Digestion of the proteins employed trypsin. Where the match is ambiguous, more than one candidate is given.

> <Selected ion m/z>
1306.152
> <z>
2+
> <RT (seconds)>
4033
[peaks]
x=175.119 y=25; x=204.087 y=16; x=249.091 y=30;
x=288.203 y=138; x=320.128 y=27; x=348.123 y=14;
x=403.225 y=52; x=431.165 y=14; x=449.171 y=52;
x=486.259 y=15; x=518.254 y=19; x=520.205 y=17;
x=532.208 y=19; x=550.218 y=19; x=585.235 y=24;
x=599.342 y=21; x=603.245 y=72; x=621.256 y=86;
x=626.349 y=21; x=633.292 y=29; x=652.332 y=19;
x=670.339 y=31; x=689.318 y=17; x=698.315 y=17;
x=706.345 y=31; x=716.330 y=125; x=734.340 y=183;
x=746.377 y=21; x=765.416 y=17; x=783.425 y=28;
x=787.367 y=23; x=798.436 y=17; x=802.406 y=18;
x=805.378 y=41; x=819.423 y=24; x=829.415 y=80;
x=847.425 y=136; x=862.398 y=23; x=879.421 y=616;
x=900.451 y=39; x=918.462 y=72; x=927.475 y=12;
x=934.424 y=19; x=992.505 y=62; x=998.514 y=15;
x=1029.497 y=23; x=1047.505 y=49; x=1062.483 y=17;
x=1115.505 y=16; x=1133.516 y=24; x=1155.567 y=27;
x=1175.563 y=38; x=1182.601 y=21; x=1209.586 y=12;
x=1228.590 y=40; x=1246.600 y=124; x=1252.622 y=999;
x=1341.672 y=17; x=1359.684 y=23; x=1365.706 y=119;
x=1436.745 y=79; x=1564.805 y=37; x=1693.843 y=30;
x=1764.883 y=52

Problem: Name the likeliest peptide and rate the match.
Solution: {"TM(ox)AETALIAEQAIPYIPTYDDLR": "99%"}

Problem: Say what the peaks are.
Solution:
175.12  y1
249.09  b2
288.20  y2
320.13  b3
348.12  int(M(ox)AE)
449.17  b4
518.25  y4
532.21  b5-H2O
550.22  b5
603.25  b6-H2O
621.26  b6
670.34  b7-CH4SO
706.35  a7
716.33  b7-H2O
734.34  b7
783.43  b8-CH4SO
819.42  a8
829.42  b8-H2O
847.43  b8
862.40  y7-NH3
879.42  y7
900.45  b9-H2O
918.46  b9
992.51  y8
1029.50  b10-H2O
1047.51  b10
1155.57  y9
1175.56  b11
1182.60  b12-CH4SO
1228.59  b12-H2O
1246.60  b12
1252.62  y10
1341.67  b13-H2O
1359.68  b13
1365.71  y11
1436.75  y12
1564.81  y13
1693.84  y14
1764.88  y15

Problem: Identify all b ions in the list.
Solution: b2, b3, b4, b5, b6, b7, b8, b9, b10, b11, b12 and b13.

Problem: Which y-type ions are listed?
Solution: y1, y2, y4, y7, y8, y9, y10, y11, y12, y13, y14 and y15.

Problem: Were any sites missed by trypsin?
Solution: No, none.

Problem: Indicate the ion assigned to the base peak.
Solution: Ion: y10. m/z: 1252.622. Corresponds to the last 10 residues (PYIPTYDDLR), charge 1+.